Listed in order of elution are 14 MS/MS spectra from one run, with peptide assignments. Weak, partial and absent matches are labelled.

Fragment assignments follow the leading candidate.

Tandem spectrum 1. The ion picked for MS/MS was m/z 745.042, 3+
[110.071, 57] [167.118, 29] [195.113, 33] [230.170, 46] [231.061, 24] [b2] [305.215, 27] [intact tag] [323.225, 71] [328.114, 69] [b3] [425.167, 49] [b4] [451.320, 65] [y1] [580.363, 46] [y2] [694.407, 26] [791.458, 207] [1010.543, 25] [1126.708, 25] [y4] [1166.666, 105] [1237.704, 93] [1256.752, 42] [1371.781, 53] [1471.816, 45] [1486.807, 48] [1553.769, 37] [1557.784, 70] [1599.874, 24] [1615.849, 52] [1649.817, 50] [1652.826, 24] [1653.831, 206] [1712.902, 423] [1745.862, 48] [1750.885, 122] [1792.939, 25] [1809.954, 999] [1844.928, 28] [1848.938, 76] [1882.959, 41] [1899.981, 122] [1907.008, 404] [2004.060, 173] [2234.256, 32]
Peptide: DDPPPPEDDENK(+304.21)EK(+304.21) (90%)
Modifications: a TMTpro tag on K12 and a TMTpro tag on K14
Residues whose order the peaks leave open: P5-E10, N11-K12

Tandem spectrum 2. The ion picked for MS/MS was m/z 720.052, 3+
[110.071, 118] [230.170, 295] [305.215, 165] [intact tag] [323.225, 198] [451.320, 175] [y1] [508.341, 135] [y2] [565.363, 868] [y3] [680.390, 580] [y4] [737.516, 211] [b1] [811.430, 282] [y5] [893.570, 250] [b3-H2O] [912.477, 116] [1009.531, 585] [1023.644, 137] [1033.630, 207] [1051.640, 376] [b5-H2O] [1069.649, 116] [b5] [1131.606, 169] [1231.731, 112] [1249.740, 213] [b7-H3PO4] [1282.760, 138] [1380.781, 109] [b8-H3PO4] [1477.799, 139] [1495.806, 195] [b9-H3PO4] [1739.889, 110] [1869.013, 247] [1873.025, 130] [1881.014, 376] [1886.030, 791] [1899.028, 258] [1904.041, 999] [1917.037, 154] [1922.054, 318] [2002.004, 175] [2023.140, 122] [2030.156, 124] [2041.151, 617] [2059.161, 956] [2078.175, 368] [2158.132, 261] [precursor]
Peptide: (+304.21)-K(+304.21)SSGTPT(+79.97)MN(+0.98)GGK(+304.21) (90%)
Modifications: a TMTpro tag on the N-terminus, a TMTpro tag on K1, phosphorylation on T7, deamidation on N9 and a TMTpro tag on K12
Residues whose order the peaks leave open: S2-T5, P6-T7

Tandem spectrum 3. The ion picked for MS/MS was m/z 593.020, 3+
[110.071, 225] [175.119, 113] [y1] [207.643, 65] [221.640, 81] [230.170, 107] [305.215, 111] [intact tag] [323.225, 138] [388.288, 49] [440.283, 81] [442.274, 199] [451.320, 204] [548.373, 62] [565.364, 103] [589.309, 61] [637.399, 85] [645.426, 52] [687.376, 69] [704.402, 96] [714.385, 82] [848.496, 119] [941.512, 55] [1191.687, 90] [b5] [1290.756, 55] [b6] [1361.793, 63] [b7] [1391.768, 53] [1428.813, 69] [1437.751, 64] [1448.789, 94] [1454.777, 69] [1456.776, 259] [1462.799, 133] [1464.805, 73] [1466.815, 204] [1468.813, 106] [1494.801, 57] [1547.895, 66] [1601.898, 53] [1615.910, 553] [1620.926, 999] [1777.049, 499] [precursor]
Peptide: (+304.21)-LK(+304.21)D(-18.01)DEVAQLR (15%) or (+304.21)-LK(+304.21)DD(-18.01)EVAQLR (15%) or (+304.21)-LK(+304.21)DDE(-18.01)VAQLR (10%)

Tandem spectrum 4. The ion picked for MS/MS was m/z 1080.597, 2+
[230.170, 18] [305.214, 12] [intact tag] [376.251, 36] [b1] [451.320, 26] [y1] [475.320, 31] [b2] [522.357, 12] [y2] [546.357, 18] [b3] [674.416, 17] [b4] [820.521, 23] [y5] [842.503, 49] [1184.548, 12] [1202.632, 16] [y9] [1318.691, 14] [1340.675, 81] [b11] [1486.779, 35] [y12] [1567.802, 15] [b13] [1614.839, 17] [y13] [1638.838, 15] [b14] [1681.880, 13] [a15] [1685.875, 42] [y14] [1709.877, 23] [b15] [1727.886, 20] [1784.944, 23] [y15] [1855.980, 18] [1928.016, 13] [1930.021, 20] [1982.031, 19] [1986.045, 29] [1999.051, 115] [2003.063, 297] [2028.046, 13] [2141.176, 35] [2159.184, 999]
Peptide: (+304.21)-AVAQGNLSSADVQAAK(+304.21) with a sodium ion in place of a proton (+21.982 Da) (unlocalised) (90%)

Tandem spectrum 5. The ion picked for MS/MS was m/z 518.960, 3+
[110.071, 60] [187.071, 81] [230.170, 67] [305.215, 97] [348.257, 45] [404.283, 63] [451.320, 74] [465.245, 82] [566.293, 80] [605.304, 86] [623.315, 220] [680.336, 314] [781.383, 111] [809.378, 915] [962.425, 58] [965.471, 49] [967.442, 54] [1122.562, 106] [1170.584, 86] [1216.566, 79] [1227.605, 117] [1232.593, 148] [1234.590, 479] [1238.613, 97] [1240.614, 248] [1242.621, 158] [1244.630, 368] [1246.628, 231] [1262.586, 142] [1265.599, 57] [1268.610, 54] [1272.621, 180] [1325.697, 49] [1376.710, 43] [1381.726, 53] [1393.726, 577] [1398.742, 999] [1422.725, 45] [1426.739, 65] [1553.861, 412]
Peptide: no peptide assigned

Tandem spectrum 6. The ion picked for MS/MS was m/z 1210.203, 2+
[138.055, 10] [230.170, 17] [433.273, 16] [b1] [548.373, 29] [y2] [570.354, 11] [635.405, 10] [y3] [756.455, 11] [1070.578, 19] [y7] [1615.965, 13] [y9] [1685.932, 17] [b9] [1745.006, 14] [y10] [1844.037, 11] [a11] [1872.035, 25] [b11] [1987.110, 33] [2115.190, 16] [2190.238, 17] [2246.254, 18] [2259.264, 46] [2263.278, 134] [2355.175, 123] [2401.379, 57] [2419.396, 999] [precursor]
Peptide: (+304.21)-QIEELK(+304.21)GQEVSPK(+304.21) + a sodium ion in place of a proton (+21.982 Da) (site open) (40%)

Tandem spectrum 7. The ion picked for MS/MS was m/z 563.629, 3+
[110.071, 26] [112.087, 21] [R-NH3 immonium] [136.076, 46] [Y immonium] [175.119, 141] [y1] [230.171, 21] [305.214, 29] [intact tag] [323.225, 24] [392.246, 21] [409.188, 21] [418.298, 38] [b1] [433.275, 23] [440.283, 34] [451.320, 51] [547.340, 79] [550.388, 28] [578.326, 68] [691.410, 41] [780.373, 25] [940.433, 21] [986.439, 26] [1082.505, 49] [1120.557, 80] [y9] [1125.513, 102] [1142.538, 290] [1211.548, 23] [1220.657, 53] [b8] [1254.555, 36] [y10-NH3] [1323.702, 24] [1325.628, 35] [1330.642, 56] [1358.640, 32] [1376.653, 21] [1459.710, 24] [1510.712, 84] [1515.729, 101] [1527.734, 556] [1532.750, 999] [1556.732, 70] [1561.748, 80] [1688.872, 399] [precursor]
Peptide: (+304.21)-LEPNLQAQMYR plus a sodium ion in place of a proton (+21.982 Da), site not determined (35%)

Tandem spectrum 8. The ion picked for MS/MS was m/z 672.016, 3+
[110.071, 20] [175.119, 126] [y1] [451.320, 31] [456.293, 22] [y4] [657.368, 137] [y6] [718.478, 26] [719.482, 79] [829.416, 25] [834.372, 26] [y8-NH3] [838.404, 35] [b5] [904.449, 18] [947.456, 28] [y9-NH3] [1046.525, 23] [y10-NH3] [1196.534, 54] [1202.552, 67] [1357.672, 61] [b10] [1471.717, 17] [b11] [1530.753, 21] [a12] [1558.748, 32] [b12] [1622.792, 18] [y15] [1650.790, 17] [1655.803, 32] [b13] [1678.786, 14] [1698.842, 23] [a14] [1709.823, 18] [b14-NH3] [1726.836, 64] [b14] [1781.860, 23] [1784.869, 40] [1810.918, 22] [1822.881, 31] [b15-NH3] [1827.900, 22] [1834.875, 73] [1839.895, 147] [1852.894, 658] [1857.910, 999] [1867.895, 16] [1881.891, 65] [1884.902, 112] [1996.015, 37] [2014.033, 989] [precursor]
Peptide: (+304.21)-SC(+57.02)ASQLVLGDNSPALR with a sodium ion in place of a proton (+21.982 Da) (unlocalised) (90%)

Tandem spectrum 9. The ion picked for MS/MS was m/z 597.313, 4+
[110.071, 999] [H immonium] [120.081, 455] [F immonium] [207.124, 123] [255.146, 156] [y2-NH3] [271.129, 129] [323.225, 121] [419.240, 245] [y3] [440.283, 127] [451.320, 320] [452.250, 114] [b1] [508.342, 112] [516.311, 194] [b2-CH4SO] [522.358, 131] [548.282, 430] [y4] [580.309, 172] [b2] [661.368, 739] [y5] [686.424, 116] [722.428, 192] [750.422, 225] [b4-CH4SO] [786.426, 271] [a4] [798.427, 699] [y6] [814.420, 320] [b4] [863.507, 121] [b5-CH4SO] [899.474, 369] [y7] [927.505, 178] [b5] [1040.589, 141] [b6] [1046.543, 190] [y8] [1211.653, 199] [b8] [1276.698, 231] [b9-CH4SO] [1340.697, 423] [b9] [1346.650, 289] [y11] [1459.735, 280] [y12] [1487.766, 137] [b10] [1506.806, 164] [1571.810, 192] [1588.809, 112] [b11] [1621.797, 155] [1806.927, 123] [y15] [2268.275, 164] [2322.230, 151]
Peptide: (+304.21)-M(+15.99)QPHLLGNEFTHLEFPR (99%)
Modifications: a TMTpro tag on the N-terminus and oxidation on M1
Residues whose order the peaks leave open: P3-H4, G7-N8, F15-R17

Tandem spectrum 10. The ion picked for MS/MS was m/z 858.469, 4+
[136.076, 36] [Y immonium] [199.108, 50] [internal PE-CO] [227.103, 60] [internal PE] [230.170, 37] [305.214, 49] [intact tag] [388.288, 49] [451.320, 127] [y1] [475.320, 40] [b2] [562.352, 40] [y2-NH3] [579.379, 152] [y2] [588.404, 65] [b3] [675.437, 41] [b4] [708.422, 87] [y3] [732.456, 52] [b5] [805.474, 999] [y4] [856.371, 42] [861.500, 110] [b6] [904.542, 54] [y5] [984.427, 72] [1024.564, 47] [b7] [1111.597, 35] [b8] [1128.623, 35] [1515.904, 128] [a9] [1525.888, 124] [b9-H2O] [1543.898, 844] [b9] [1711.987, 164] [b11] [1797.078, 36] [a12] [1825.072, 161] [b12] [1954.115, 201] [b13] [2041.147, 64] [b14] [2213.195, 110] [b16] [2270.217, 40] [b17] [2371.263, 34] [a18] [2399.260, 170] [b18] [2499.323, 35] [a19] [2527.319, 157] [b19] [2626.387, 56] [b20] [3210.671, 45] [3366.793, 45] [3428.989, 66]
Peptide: (+304.21)-GLLSGEYSK(+304.21)PALESGDGEQVPEQK(+304.21) (99%)
Modifications: a TMTpro tag on the N-terminus, a TMTpro tag on K9 and a TMTpro tag on K24
Residues whose order the peaks leave open: G1-L2, P10-A11, G15-D16

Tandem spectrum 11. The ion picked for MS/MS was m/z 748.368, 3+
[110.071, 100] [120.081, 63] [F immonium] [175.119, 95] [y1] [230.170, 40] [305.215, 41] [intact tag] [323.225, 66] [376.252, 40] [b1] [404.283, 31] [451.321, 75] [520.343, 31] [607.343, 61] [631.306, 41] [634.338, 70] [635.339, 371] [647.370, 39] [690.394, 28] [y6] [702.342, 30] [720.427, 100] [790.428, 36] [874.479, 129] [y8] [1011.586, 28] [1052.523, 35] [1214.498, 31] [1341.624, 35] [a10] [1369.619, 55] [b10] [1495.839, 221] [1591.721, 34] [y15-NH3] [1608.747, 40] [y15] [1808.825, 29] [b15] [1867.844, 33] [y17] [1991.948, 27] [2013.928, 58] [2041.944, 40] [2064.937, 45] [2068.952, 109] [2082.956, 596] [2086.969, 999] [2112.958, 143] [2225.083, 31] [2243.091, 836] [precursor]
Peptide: (+304.21)-AC(+57.02)VPGC(+57.02)PATEPSPASFLR, carrying a sodium ion in place of a proton (+21.982 Da) at an undetermined site (40%)

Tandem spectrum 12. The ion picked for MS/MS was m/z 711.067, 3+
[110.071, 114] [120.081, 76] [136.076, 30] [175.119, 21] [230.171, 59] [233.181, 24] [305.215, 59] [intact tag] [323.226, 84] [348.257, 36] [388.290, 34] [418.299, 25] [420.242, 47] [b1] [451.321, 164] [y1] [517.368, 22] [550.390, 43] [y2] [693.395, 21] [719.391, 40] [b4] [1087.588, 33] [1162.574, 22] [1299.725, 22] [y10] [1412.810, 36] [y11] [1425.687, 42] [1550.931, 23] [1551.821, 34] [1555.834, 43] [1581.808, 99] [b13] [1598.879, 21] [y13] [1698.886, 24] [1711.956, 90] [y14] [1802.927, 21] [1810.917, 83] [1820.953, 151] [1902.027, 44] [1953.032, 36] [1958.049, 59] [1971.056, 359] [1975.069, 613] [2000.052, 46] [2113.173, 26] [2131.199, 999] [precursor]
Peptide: (+304.21)-DLGEIGGIIGTNDVK(+304.21) plus a sodium ion in place of a proton (+21.982 Da), site not determined (40%)

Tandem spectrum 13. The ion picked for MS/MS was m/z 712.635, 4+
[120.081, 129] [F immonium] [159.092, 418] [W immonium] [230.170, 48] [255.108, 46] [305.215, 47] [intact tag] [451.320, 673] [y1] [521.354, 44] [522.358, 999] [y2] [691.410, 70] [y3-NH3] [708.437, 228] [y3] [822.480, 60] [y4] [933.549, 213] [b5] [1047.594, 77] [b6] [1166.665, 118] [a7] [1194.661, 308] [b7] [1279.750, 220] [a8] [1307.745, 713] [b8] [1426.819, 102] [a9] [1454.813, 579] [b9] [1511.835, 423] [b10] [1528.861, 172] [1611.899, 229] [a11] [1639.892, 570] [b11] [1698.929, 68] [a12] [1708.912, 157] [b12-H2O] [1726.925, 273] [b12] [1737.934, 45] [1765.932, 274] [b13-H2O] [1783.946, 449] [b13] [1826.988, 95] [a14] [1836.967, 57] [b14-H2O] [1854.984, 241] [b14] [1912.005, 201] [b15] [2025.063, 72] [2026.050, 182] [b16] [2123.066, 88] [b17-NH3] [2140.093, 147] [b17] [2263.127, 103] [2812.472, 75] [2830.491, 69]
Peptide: (+304.21)-LFRPDNFIFGQSGAGNNWAK(+304.21) (99%)
Modifications: a TMTpro tag on the N-terminus and a TMTpro tag on K20
Residues whose order the peaks leave open: L1-D5

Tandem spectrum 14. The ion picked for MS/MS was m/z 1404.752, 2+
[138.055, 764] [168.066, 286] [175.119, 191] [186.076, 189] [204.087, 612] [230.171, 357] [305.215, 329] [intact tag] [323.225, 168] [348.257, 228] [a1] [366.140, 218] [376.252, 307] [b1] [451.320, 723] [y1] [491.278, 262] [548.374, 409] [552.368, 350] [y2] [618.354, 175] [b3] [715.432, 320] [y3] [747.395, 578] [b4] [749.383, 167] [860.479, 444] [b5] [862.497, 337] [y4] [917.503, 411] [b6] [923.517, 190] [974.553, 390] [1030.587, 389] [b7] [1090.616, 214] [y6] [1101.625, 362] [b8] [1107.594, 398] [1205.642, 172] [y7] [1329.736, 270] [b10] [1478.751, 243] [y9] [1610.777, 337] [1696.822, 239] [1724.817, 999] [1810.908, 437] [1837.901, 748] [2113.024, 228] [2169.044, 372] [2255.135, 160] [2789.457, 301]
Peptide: (+304.21)-ANQELGLALDSWDLDFYTK(+304.21) via the M+1 peak (90%)
Modifications: a TMTpro tag on the N-terminus and a TMTpro tag on K19
Residues whose order the peaks leave open: N2-Q3, L9-D10, S11-W12, L14-D15

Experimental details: The sample is from Rattus norvegicus. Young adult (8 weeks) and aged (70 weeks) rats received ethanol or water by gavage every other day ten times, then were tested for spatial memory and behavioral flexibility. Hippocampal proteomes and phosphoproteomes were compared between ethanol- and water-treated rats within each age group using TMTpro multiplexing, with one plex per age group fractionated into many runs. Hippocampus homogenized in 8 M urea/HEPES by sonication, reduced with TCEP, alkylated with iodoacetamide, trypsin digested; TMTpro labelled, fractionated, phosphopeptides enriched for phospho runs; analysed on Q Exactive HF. Sample details: material: hippocampus; time: young adult (8 weeks old at start); tmt mix: ethanol gavage and water gavage rats; fraction: 2. The peptides result from digestion with trypsin. Run on Q Exactive HF.